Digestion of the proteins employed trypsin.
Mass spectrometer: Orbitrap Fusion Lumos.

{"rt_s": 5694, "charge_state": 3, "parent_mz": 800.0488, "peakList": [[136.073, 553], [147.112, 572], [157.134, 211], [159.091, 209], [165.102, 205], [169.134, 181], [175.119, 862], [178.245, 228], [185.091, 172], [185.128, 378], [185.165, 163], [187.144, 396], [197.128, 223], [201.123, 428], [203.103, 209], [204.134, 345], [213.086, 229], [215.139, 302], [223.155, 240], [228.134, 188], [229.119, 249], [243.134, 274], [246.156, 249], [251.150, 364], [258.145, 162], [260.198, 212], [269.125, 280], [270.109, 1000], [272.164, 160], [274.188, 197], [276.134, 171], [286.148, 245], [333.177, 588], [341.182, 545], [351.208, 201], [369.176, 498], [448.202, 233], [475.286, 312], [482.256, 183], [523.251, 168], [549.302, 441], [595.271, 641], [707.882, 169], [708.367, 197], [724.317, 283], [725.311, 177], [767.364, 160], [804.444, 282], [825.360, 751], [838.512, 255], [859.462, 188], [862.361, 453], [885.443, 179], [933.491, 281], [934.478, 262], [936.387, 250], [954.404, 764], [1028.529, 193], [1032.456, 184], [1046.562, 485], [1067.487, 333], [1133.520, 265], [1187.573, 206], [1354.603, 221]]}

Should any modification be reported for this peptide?
Negative.

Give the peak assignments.
| m/z | ion |
|---|---|
| 147.112 | y1 +K |
| 333.177 | y3 +GE |
| 448.202 | y4 +D |
| 595.271 | y5 +F |
| 724.317 | y6 +E |
| 825.360 | y7 +T |
| 954.404 | y8 +E |
| 1067.487 | y9 +L |
| 185.128 | b2 +IA |
| 272.164 | b3 +S |
| 1133.520 | b11 |
| 258.145 | y2-H2O |
| 936.387 | y8-H2O |
| 523.251 | b6-NH3 |
| 885.443 | b9-H2O |
| 157.134 | a2 |
| 269.125 | int PGN |
| 136.073 | imm. Y |

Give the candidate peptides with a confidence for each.
IASPGNYTVDDVVLETEFDGEK - very high, 99%